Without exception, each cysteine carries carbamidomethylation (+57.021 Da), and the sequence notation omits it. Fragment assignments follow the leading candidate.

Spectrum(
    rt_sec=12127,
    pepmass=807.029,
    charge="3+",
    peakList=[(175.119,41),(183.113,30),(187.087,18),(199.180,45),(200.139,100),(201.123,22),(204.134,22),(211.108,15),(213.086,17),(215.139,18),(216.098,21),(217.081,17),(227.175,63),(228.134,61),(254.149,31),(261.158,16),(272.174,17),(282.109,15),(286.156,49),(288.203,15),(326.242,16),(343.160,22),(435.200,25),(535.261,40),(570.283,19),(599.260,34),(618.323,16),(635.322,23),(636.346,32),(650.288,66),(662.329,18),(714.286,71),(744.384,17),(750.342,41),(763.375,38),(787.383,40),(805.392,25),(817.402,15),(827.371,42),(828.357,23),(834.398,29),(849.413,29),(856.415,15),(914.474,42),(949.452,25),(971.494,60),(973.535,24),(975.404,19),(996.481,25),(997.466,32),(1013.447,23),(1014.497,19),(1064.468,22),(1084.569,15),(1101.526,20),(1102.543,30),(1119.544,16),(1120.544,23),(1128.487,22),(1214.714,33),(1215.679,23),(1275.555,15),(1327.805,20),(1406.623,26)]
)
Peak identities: y1 at 175.119 | b3 at 254.149 | y4-64 at 535.261 | y4 at 599.260 | y5-64 at 650.288 | y5 at 714.286 | y6-64 at 763.375 | y6 at 827.371 | b8 at 834.398 | y7-64 at 949.452 | b9 at 997.466 | y7 at 1013.447 | y8 at 1128.487 | y9 at 1275.555 | b12 at 1406.623
Likeliest peptide: PGVYTSTQYFFDWIDYNM(+15.99)R
Confidence: 0.99
Theoretical neutral mass: 2418.0627 Da
Share of listed intensity explained: 29%
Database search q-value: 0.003
Species: Taeniopygia guttata
Measured neutral mass: 2418.065 Da

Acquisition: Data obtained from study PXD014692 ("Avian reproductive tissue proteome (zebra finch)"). Derived from Taeniopygia guttata. Sample conditions: run type: fraction series; extract: RIPA buffer protein extract, SDS-PAGE in-gel tryptic digest. The peptides come from proteins digested with trypsin. The spectra come from Q Exactive, and fragmentation was by HCD.